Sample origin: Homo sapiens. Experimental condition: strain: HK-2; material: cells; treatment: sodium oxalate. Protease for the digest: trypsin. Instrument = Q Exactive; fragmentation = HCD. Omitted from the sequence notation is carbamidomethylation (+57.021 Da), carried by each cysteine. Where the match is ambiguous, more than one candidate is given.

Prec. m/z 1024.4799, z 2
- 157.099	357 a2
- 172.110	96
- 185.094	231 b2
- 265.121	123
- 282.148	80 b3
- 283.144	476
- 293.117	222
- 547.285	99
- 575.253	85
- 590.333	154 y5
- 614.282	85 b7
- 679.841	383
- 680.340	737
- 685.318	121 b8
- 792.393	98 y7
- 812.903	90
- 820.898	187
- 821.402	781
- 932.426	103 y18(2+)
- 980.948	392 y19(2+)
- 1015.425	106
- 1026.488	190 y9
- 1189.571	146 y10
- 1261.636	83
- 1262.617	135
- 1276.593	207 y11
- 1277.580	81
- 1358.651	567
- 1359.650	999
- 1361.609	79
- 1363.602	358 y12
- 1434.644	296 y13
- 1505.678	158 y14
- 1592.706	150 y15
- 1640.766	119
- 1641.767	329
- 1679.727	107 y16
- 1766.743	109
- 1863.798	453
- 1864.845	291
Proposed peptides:
- SPPSSSAASSYSFSDLNSTR, confident
Theoretical neutral mass: 2046.9130 Da
Error: +15.7 ppm
Source protein: Emerin (EMD, P50402)
Location: 49-68
Organism: Homo sapiens
Precursor neutral mass: 2046.945 Da